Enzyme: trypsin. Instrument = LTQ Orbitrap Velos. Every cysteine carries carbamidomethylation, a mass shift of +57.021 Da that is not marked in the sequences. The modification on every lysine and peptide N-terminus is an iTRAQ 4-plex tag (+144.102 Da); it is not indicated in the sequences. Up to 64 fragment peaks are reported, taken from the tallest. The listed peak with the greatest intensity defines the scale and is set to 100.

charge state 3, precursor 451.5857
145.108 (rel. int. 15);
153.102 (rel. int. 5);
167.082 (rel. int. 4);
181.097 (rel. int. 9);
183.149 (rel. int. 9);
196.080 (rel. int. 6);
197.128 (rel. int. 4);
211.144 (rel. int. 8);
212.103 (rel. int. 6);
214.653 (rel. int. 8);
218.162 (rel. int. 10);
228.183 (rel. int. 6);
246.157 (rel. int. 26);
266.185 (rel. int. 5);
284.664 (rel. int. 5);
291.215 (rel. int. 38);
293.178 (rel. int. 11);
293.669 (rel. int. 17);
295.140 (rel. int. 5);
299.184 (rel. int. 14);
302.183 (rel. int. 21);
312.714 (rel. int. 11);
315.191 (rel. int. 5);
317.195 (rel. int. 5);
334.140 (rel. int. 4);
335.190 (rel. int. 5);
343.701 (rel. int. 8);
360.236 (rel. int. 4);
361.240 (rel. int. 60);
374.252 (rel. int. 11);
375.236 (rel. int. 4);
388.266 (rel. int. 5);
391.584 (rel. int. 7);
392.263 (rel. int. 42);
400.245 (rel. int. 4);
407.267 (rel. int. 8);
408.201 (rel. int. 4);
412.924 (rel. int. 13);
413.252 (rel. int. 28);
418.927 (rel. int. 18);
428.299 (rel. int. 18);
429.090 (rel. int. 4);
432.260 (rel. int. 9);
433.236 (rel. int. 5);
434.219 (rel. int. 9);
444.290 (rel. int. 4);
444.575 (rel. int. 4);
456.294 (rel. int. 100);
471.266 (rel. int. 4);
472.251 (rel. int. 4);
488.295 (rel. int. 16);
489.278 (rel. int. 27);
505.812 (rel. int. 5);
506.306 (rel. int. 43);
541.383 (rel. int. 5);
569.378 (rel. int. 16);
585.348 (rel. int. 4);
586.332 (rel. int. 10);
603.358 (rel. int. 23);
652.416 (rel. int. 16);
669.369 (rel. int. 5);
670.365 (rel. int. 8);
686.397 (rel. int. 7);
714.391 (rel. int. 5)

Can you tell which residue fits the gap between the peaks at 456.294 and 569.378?
Peak-to-peak difference 113.084; matches leucine or isoleucine (L/I), residue mass 113.084.

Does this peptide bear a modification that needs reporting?
Yes, this peptide carries phosphorylation on T5.

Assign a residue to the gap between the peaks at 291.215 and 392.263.
The residue matching the gap of 101.048 is threonine (T), residue mass 101.048.

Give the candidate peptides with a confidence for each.
TPIIT[Phospho]PNTK [secure, 99%]

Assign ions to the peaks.
145.11 (cleaved tag); 183.15 (int. PI-CO); 211.14 (int. PI); 212.10 (int. PN); 218.16 (a1); 246.16 (b1); 291.22 (y1); 293.18 (y4-H2O(2+)); 293.67 (y4-NH3(2+)); 302.18 (y4(2+)); 343.70 (y5-H3PO4(2+)); 374.25 (y2-H2O); 375.24 (y2-NH3); 392.26 (y2); 400.25 (y6-H3PO4(2+)); 418.93 (precursor-H3PO4(3+)); 428.30 (a3); 456.29 (b3); 488.30 (y3-H2O); 489.28 (y3-NH3); 506.31 (y3); 541.38 (a4); 569.38 (b4); 585.35 (y4-H2O); 586.33 (y4-NH3); 603.36 (y4); 652.42 (b5-H3PO4); 686.40 (y5-H3PO4)